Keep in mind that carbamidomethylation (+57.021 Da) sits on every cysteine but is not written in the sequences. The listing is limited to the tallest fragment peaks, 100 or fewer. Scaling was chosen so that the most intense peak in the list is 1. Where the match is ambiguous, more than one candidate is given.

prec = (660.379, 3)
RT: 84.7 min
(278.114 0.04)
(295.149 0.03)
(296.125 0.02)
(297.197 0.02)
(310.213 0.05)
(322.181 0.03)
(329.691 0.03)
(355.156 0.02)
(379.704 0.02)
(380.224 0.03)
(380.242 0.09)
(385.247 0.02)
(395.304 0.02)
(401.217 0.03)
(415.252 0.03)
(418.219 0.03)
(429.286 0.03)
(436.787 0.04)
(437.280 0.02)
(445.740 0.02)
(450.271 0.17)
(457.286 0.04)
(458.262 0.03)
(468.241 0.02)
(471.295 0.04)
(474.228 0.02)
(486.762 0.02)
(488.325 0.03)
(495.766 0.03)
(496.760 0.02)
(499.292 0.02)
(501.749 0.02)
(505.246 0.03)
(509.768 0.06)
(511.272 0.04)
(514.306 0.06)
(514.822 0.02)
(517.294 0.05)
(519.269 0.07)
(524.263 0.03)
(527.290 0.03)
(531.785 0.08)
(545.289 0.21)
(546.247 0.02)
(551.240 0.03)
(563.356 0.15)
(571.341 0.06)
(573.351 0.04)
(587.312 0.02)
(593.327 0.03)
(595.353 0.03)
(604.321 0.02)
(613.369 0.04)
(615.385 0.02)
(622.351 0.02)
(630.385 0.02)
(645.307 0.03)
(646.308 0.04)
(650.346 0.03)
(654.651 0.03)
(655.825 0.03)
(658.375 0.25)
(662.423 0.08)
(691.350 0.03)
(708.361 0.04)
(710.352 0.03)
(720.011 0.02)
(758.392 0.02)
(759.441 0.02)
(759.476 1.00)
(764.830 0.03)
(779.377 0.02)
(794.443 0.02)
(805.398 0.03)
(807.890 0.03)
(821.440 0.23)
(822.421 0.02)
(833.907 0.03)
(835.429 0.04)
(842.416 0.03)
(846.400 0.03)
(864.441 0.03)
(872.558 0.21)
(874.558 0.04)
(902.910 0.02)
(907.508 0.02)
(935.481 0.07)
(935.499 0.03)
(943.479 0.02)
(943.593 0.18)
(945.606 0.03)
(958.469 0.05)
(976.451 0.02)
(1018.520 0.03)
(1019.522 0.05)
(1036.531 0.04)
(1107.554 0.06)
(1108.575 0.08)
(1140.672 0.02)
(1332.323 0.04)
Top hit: DKTTVIYNTALPVIFGVK 99%
PTMs: none
Formula: C93H151N21O26
Monoisotopic mass: 1978.1139 Da
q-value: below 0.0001
Residues whose order the peaks leave open: D1-V5, F15-K18
Labelled peaks: y7 at 759.476, b6 at 658.375, b7 at 821.440, b5 at 545.289, y8 at 872.558, y9 at 943.593, y4 at 450.271, y5 at 563.356, y7^2+ at 380.242, y6 at 662.423, b8 at 935.481, b10 at 1107.554, b9-H2O^2+ at 509.768, y10-NH3^2+ at 514.306, y11-NH3^2+ at 571.341, a5 at 517.294, internal LPV at 310.213, y8^2+ at 436.787, internal PVIFGV at 613.369, b9 at 1036.531, internal YN at 278.114, internal TTVI at 415.252, b6^2+ at 329.691, b9-H2O at 1018.520, b12-H2O^2+ at 650.346, y11-H2O at 1140.672, b8^2+ at 468.241, a6 at 630.385

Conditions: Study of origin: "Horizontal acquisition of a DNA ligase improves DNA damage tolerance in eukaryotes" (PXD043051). The sample originates from Adineta vaga. Sample conditions: material: whole animal soluble protein extract. Proteolysis: trypsin. The instrument used was timsTOF Pro.